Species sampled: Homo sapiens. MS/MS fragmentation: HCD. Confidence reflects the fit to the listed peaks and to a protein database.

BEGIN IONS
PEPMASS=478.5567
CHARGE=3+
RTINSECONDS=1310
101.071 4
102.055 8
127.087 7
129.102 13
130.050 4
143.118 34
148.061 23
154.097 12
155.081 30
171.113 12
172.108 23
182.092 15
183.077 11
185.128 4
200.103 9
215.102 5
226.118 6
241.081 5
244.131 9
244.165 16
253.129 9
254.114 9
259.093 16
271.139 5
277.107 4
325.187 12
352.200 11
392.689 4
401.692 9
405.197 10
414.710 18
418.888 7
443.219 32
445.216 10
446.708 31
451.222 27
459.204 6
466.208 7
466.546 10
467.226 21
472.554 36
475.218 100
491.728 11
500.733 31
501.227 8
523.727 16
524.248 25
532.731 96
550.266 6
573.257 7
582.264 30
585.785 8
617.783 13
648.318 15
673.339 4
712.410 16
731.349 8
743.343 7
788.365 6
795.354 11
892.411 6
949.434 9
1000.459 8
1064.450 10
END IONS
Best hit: QAAVDGPM[Oxidation]DKKEE
Posterior probability: 99%
Modifications: oxidation on M8 | Elemental formula: C58H96N16O24S | Theoretical neutral mass: 1432.6504 Da | Precursor error: -1.5 ppm | Share of listed intensity explained: 80% | Bond coverage: 10 of 12 | Protein: B-cell receptor-associated protein 31 (BCAP31, P51572) | Neutral mass: 1432.648 Da | Stretches of unproven order: Q1-A2, D9-K10
Peak assignments: 475.218 is y8(2+) | 532.731 is y9(2+) | 472.554 is precursor-18(3+) | 143.118 is internal AV-28 | 443.219 is y8-64(2+) | 500.733 is y9-64(2+) | 446.708 is y7(2+) | 155.081 is internal GP | 582.264 is y10(2+) | 524.248 is b6-18 | 148.061 is y1 | 172.108 is a2 | 467.226 is b5-18 | 414.710 is y7-64(2+) | 523.727 is y9-18(2+) | 259.093 is y2-18 | 648.318 is y5 | 182.092 is b2-18 | 617.783 is y11(2+) | 171.113 is internal AV | 352.200 is b4-18 | 795.354 is y6 | 183.077 is b2-17 | 405.197 is y3 | 1064.450 is y9 | 254.114 is b3-17 | 949.434 is y8 | 253.129 is b3-18 | 244.131 is internal DK | 200.103 is b2 | 585.785 is y11-64(2+) | 1000.459 is y9-64 | 102.055 is Imm-E | 573.257 is y10-18(2+) | 127.087 is internal GP-28 | 466.208 is y8-18(2+) | 550.266 is y10-64(2+) | 892.411 is y7 | 215.102 is internal VD | 271.139 is b3 | 277.107 is y2 | 101.071 is a1 | 130.050 is y1-18